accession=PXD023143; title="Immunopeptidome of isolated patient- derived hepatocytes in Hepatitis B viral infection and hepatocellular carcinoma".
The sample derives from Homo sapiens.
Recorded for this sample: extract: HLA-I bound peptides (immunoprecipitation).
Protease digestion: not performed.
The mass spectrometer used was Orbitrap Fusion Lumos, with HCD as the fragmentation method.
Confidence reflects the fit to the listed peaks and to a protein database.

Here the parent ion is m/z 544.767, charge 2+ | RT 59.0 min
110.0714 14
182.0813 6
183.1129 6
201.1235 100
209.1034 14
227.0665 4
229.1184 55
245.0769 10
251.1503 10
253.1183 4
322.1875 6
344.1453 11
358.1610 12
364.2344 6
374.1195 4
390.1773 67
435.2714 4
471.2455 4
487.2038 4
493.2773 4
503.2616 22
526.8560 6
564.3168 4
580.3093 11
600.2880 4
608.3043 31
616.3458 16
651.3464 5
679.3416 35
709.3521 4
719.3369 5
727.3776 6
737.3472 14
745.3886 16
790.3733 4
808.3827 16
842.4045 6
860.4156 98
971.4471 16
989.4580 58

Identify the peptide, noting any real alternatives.
VEDELLHAY
Confidence: 0.99

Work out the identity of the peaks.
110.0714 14 H immonium
182.0813 6 y1
183.1129 6 ?
201.1235 100 a2
209.1034 14 int(HA)
227.0665 4 int(ED-H2O)
229.1184 55 b2
245.0769 10 int(ED)
251.1503 10 int(LH)
253.1183 4 y2
322.1875 6 int(LHA)
344.1453 11 b3
358.1610 12 int(DEL)
364.2344 6 int(LLH)
374.1195 4 int(EDE)
390.1773 67 y3
435.2714 4 int(LLHA)
471.2455 4 int(DELL)
487.2038 4 int(EDEL)
493.2773 4 int(ELLH)
503.2616 22 y4
526.8560 6 ?
564.3168 4 ?
580.3093 11 ?
600.2880 4 ?
608.3043 31 ?
616.3458 16 y5
651.3464 5 ?
679.3416 35 ?
709.3521 4 ?
719.3369 5 ?
727.3776 6 y6-H2O
737.3472 14 ?
745.3886 16 y6
790.3733 4 ?
808.3827 16 ?
842.4045 6 y7-H2O
860.4156 98 y7
971.4471 16 y8-H2O
989.4580 58 y8

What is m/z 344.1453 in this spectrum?
Peak at m/z 344.1453, assigned b3: the first 3 residues (VED), charge 1+.

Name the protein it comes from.
Sodium-coupled neutral amino acid transporter 4 (SLC38A4, Q969I6), residues 394 to 402.

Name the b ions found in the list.
b2 and b3.